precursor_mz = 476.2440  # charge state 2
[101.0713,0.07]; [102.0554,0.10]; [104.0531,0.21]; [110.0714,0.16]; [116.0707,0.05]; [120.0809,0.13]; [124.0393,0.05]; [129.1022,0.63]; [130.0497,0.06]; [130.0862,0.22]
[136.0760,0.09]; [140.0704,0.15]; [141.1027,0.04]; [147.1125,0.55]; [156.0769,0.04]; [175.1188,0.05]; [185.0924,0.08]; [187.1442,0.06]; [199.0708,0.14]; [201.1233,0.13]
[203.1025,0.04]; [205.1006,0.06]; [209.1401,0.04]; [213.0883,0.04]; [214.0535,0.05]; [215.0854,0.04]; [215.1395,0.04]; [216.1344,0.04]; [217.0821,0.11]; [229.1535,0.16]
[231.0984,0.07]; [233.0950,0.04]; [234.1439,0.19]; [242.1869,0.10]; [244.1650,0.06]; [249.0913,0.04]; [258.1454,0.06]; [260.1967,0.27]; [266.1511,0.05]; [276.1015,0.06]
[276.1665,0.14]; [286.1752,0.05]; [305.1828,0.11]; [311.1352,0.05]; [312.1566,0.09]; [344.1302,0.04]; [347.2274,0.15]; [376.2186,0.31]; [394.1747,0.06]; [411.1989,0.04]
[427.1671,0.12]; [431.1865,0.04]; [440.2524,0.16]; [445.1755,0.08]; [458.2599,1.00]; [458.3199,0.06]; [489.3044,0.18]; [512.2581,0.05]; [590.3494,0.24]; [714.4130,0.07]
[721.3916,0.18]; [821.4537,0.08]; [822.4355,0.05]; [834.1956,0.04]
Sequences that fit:
1. ETMTIAASK	confident
Matched intensity: 42%
Bonds covered: 8 of 8
Source protein: HU family DNA-binding protein (GXM18_22690, A0ABX6JHC0)
Protein positions: 67-75
Protein's organism: Blautia producta
Observed mass: 950.473 Da
Termini: one end was not made by the enzyme
Stretches of unproven order: none
Matched peaks: 129.1022 y1-18, 147.1125 y1, 376.2186 y4, 590.3494 y6, 130.0862 y1-17, 104.0531 imm(M), 234.1439 y2, 489.3044 y5, 721.3916 y7, 305.1828 y3, 102.0554 a1, 445.1755 b4-18, 231.0984 b2, 822.4355 y8, 286.1752 int(TIA), 216.1344 y2-18, 203.1025 a2, 213.0883 b2-18, 344.1302 b3-18

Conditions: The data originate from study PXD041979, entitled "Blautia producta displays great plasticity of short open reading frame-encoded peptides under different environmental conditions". The sample was obtained from Blautia producta ATCC 27340 = DSM 2950. Experimental condition: strain: DSM 2950; genome: CP039126; material: cells; time: exponential phase; medium: YCFA; extract: low-molecular-weight fraction, basic depletion (ACN/TEAB). Protease: trypsin. The data were collected using HCD fragmentation.